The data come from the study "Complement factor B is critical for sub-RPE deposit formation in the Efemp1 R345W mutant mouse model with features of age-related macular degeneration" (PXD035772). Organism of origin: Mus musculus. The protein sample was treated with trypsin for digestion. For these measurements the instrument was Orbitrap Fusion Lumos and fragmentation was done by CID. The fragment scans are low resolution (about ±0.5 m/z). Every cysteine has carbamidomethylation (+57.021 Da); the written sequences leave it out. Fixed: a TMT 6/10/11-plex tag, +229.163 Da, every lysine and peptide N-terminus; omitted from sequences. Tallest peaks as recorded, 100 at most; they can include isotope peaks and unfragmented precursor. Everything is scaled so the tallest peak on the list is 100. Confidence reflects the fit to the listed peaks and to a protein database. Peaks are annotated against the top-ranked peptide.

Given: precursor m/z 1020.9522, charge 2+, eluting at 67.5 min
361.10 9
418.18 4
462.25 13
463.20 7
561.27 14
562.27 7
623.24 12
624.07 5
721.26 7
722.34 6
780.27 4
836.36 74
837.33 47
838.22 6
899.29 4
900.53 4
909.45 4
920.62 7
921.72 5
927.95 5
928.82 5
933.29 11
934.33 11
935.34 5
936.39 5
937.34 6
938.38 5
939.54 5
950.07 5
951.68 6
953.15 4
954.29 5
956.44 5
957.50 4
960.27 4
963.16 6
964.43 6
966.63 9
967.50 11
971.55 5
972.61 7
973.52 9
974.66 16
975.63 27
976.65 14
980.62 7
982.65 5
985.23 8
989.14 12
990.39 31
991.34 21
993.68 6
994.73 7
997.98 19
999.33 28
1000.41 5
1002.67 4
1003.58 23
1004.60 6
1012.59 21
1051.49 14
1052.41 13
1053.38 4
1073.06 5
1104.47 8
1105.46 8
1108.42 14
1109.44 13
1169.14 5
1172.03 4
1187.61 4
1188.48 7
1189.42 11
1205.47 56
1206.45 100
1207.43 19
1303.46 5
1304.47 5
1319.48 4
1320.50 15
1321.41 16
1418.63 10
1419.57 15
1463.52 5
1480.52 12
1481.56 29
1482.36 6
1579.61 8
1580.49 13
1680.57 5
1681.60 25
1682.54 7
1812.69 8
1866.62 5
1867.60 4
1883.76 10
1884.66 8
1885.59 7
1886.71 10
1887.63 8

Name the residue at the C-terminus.
The residue is arginine (R).

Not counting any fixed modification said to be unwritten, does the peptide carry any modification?
No, none.

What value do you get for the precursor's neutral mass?
(m/z − 1.00728) × 2 = 2039.890 Da.

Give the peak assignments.
463.20 [y3], 623.24 [y4], 933.29 [y8], 990.39 [y9], 1104.47 [y10], 1205.47 [y11], 1320.50 [y12], 1480.52 [y13], 1579.61 [y14], 1680.57 [y15], 361.10 [b1], 462.25 [b2], 561.27 [b3], 721.26 [b4], 937.34 [b6], 1051.49 [b7], 1108.42 [b8], 1319.48 [b11], 1418.63 [b12], 1866.62 [b15], 1303.46 [y12-17], 1463.52 [y13-17], 909.45 [a6], 836.36 [y7 or b5], 624.07 [y4+i], 938.38 [b6+i], 991.34 [y9+i], 1304.47 [y12-17+i], 1867.60 [b15+i]

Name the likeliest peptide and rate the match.
* MTVCDTNGPGGVCQCR: 99%

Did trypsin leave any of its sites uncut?
Missed sites: 0.

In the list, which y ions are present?
y3, y4, y8, y9, y10, y11, y12, y13, y14 and y15.

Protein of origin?
Tumor-associated calcium signal transducer 2 (Tacstd2, Q8BGV3), residues 35 to 50.